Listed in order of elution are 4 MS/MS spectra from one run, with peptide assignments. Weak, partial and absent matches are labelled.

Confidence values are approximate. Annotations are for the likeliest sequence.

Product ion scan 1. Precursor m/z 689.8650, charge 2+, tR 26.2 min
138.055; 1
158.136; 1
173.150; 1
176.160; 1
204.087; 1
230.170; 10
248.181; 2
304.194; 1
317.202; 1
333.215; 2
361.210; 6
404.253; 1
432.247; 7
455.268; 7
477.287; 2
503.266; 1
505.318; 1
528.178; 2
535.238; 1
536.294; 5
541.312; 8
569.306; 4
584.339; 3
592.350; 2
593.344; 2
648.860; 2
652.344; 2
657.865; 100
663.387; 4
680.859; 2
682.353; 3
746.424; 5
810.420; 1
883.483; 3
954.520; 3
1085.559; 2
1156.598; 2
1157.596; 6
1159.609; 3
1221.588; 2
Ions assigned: 657.87 p-CH4SO++ | 230.17 intact tag | 541.31 a3 | 432.25 b2 | 361.21 b1 | 746.42 y5-CH4SO | 569.31 b3 | 663.39 y4 | 883.48 y6-CH4SO | 954.52 y7-CH4SO | 333.22 a1 | 592.35 y3 | 680.86 p-H2O++ | 652.34 b4-CH4SO | 505.32 y2 | 404.25 a2 | 810.42 y5
Putative IDs:
1. [+229.1629]-MAHM[+15.9949]ASK[+229.1629]E 90%

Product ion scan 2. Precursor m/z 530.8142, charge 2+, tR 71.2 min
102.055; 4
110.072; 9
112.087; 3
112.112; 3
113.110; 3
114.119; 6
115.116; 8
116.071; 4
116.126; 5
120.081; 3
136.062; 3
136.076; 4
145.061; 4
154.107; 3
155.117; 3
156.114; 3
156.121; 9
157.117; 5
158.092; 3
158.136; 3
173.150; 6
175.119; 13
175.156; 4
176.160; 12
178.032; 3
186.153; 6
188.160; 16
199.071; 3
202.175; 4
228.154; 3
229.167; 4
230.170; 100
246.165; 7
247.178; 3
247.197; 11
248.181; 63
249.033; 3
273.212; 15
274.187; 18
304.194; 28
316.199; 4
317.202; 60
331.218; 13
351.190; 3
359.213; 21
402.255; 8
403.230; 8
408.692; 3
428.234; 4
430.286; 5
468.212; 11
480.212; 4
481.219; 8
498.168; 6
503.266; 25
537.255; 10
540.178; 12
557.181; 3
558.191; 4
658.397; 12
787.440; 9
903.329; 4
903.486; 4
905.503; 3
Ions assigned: 230.17 intact tag | 274.19 y2 | 175.12 y1 | 331.22 b1 | 658.40 b4 | 787.44 b5 | 403.23 y3 | 430.29 b2 | 102.06 E immonium | 158.09 y1-NH3 | 112.09 R-NH3 immonium
Putative IDs:
1. [+229.1629]-TVIDEVR 60%

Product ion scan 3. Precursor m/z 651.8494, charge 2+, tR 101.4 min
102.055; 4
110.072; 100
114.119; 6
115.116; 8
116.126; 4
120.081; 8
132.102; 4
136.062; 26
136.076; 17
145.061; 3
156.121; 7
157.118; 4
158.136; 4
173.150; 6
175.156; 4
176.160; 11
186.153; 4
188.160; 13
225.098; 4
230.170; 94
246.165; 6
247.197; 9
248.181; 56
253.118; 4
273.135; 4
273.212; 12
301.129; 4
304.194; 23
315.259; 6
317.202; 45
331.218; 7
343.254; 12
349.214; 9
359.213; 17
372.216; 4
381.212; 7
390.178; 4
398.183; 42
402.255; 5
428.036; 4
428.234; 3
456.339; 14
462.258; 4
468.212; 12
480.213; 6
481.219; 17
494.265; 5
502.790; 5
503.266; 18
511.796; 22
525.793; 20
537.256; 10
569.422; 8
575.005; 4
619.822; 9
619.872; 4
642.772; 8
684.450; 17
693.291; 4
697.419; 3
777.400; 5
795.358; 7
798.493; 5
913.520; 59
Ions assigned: 110.07 H immonium | 230.17 intact tag | 913.52 b6 | 525.79 b7++ | 136.08 Y immonium | 684.45 b4 | 456.34 b2 | 343.25 b1 | 569.42 b3 | 315.26 a1 | 798.49 b5 | 253.12 y2 | 390.18 y3
Putative IDs:
1. [+229.1629]-ILLDNDHYA 99%

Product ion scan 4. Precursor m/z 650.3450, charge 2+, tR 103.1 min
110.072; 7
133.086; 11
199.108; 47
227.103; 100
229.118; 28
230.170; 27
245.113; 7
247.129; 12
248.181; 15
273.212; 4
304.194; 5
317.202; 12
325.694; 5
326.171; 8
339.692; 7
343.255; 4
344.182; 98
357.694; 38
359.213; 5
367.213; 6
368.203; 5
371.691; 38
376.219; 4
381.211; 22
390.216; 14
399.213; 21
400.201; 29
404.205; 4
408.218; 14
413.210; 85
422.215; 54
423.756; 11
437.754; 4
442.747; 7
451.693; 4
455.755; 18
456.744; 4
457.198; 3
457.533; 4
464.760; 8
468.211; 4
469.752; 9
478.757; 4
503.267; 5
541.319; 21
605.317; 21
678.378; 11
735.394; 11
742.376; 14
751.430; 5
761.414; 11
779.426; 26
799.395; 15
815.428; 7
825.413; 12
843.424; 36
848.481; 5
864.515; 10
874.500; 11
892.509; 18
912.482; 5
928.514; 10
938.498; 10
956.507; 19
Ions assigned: 227.10 int(PE) | 344.18 y3 | 413.21 b5-H2O++ | 422.22 b5++ | 199.11 int(PE-CO) | 371.69 b4++ | 843.42 b5 | 229.12 y2-H2O | 230.17 intact tag | 779.43 b5-CH4SO | 605.32 b3 | 541.32 b3-CH4SO | 956.51 b6 | 892.51 b6-CH4SO | 742.38 b4 | 247.13 y2 | 825.41 b5-H2O | 678.38 b4-CH4SO | 938.50 b6-H2O | 928.51 a6 | 469.75 b6-H2O++ | 326.17 y3-H2O | 110.07 H immonium | 815.43 a5 | 478.76 b6++ | 343.26 b1
Putative IDs:
1. [+229.1629]-LM[+15.9949]DHTIPEV 99%

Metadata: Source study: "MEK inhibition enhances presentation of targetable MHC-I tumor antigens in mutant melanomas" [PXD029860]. Biological source: Homo sapiens. Experimental condition: strain: SK-MEL-5; material: melanoma cells. Digestion enzyme: trypsin. Data were collected with HCD fragmentation on Orbitrap Exploris 480.